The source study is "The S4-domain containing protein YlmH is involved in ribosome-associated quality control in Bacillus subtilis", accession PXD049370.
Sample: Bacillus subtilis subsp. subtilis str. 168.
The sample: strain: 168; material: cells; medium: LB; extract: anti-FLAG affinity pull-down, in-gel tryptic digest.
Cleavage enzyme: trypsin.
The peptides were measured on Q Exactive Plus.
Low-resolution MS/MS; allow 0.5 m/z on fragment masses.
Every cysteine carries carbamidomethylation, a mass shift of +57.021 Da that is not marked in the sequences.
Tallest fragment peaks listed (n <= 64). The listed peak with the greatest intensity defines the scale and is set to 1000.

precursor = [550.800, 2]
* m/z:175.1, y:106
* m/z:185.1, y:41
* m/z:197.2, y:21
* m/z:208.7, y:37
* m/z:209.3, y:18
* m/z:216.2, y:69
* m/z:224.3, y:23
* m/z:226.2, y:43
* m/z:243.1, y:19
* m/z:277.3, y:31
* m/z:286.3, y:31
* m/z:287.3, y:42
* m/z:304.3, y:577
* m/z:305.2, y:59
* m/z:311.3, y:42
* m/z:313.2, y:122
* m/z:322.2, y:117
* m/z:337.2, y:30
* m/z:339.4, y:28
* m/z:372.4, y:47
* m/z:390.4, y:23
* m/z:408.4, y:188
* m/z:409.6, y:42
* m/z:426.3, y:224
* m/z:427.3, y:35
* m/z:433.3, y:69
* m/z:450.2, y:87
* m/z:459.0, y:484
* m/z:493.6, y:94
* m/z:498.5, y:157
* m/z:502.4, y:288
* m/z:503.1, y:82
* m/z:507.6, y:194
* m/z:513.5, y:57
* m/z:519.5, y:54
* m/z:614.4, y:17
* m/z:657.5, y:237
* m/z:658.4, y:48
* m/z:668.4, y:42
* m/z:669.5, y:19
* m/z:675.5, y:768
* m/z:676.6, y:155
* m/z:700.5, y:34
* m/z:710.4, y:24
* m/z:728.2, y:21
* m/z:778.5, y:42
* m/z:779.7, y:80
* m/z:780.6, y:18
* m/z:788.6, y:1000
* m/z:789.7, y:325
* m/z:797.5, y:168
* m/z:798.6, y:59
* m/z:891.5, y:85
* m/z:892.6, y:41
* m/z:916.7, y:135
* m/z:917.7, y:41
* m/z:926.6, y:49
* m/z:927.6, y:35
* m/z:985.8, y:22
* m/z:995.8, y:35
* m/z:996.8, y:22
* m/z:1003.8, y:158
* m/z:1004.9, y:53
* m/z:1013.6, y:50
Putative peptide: PSKLELEER
Probability correct: 0.99
Also possible: none
Chemical formula: C47H81N13O17; Calculated monoisotopic mass: 1099.5873 Da; Explained intensity: 76%; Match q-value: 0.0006; Source protein: Small ribosomal subunit protein uS5 (rpsE, P21467); Protein positions: 6-14; Organism: Bacillus subtilis; Precursor neutral mass: 1099.585 Da; Order taken from the database: E5-L6
Ions assigned: 788.6 = y6 | 675.5 = y5 | 304.3 = y2 | 459.0 = y7^2 | 789.7 = y6 13C | 502.4 = y8^2 | 657.5 = y5-H2O | 426.3 = b4 | 408.4 = b4-H2O | 797.5 = b7 | 1003.8 = y8 | 676.6 = y5 13C | 916.7 = y7 | 313.2 = b3 | 175.1 = y1 | 493.6 = y8-H2O^2 | 779.7 = b7-H2O | 433.3 = y3 | 798.6 = b7 13C | 1004.9 = y8 13C | 926.6 = b8 | 287.3 = y2-NH3 | 668.4 = b6 | 185.1 = b2 | 917.7 = y7 13C | 427.3 = b4 13C | 927.6 = b8 13C | 286.3 = y2-H2O | 669.5 = b6 13C